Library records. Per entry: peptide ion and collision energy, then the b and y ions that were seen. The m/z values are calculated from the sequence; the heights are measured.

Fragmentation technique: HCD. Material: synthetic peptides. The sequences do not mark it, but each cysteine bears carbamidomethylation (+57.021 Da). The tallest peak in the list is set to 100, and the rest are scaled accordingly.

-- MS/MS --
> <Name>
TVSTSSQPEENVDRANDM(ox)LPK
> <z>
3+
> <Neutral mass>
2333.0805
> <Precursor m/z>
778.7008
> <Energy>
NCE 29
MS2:
147.113 | 3 y1+
201.123 | 49 b2+
244.166 | 43 y2+
288.155 | 9 b3+
357.250 | 4 y3+
504.285 | 12 y4+
644.819 | 1 y11++
691.326 | 2 b7+
709.341 | 3 y12++
773.862 | 1 y13++
822.388 | 82 y14++
886.418 | 7 y15++
929.934 | 24 y16++
960.493 | 5 y8+
973.450 | 31 y17++
1023.973 | 20 y18++
1067.490 | 100 y19++
1288.631 | 1 y11+
1643.769 | 4 y14+

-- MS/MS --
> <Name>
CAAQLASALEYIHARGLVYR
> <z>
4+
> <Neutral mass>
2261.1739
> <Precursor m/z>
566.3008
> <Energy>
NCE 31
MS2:
175.119 | 32 y1+
232.075 | 14 b2+
303.112 | 17 b3+
417.751 | 6 y7++
431.171 | 24 b4+
486.280 | 19 y8++
497.281 | 5 y12+++
542.822 | 20 y9++
544.255 | 25 b5+
624.354 | 78 y10++
688.875 | 100 y11++
745.417 | 68 y12++
780.936 | 26 y13++
824.452 | 66 y14++
859.970 | 18 y15++
916.513 | 17 y16++

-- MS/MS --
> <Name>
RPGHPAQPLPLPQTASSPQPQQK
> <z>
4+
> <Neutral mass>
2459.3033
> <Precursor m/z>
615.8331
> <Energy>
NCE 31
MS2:
147.113 | 6 y1+
250.645 | 4 y4++
275.171 | 4 y2+
308.669 | 4 b6++
318.847 | 2 b9+++
351.198 | 2 b10+++
363.201 | 11 y6++
372.699 | 34 b7++
406.717 | 2 y7++
421.225 | 12 b8++
448.242 | 12 b4+
463.930 | 1 b13+++
477.767 | 46 b9++
497.612 | 5 b14+++
500.283 | 39 y4+
526.293 | 32 b10++
582.835 | 71 b11++
600.304 | 1 y11++
616.331 | 100 b6+
628.341 | 1 y5+
648.831 | 5 y12++
695.391 | 8 b13++
725.394 | 31 y6+
736.390 | 2 y21+++
744.390 | 15 b7+
745.915 | 1 b14++
812.426 | 10 y7+
841.443 | 1 b8+
899.458 | 20 y8+
954.527 | 12 b9+
970.495 | 9 y9+
981.021 | 1 b19++
1071.543 | 9 y10+
1164.664 | 6 b11+